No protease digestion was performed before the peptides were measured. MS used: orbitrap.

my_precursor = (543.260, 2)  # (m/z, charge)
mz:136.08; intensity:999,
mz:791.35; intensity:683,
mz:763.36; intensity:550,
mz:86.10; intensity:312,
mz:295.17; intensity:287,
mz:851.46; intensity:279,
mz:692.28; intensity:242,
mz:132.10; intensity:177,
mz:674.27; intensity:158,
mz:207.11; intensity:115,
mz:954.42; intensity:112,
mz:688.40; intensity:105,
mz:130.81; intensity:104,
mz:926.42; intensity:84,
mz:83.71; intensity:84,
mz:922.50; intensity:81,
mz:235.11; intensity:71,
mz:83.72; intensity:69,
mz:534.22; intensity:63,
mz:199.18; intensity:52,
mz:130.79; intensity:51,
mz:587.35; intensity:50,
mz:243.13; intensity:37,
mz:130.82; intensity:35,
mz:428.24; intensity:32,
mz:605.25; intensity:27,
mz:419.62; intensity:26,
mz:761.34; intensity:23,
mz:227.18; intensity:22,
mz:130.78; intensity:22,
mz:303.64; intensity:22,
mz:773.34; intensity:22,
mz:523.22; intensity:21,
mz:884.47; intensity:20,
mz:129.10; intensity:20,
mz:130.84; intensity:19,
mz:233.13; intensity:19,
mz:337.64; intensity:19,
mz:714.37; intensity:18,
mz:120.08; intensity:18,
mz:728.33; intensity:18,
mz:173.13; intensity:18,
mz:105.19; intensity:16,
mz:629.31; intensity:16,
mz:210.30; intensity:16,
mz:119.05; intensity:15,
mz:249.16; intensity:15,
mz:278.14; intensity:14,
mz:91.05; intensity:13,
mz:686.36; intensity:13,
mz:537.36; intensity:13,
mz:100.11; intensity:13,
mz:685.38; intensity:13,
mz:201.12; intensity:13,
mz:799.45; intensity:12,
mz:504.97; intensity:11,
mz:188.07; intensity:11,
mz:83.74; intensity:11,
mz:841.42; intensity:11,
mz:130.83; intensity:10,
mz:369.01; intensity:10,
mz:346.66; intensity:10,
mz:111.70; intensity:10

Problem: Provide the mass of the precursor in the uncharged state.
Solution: 1084.505 Da, calculated as (m/z − 1.00728) × 2.

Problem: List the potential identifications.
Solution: RMMDASVYL (confidence 0.99)

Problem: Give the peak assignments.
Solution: 86.10 -> L/I immonium, 132.10 -> y(1), 136.08 -> Y immonium, 295.17 -> y(2), 337.64 -> b(6)-H2O^2+, 534.22 -> b(4), 605.25 -> b(5), 674.27 -> b(6)-H2O, 692.28 -> b(6), 763.36 -> a(7), 773.34 -> b(7)-H2O, 791.35 -> b(7), 926.42 -> a(8), 954.42 -> b(8)

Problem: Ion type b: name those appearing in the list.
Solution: b4, b5, b6, b7 and b8.